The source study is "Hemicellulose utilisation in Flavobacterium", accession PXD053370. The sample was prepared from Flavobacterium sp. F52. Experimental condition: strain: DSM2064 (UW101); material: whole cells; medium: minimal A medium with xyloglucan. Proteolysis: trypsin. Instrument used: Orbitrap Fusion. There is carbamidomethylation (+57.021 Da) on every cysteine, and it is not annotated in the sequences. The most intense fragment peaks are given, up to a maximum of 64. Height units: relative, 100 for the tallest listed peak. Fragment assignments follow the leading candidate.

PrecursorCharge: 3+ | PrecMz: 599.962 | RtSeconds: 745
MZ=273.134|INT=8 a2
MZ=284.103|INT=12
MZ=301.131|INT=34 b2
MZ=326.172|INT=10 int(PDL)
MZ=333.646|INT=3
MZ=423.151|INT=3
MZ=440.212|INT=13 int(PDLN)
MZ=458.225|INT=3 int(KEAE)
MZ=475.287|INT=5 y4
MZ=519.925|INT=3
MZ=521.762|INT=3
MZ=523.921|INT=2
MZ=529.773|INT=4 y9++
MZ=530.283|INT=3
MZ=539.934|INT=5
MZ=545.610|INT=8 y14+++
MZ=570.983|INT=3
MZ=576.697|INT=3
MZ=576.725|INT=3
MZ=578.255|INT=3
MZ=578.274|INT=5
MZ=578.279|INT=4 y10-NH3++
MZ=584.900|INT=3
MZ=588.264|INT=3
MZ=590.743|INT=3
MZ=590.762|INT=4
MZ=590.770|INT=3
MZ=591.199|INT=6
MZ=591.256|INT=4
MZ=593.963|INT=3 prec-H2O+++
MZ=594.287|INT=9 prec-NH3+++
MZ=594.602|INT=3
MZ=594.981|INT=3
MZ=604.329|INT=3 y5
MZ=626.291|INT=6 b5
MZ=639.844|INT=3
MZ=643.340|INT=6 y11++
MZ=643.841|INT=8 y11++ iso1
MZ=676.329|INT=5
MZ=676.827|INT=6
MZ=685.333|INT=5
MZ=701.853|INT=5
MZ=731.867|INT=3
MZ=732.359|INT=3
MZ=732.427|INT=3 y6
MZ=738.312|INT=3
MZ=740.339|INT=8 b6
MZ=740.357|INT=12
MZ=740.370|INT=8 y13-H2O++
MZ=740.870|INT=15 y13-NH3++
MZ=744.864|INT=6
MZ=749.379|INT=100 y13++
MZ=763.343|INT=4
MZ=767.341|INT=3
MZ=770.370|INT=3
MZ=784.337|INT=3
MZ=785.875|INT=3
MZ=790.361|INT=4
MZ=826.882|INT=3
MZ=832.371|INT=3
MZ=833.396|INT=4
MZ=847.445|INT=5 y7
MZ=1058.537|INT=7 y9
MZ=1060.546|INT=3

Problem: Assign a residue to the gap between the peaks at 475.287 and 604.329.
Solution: The residue mass of glutamate (E) is 129.043, which matches the gap of 129.042.

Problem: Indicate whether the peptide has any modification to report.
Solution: The answer is no.

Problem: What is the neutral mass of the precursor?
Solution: Neutral mass: 1796.864 Da; formula: (m/z − 1.00728) × 3.

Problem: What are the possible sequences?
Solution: YHPDLNPNDKEAEKK
Confidence in the match: 0.99
Also possible: nothing close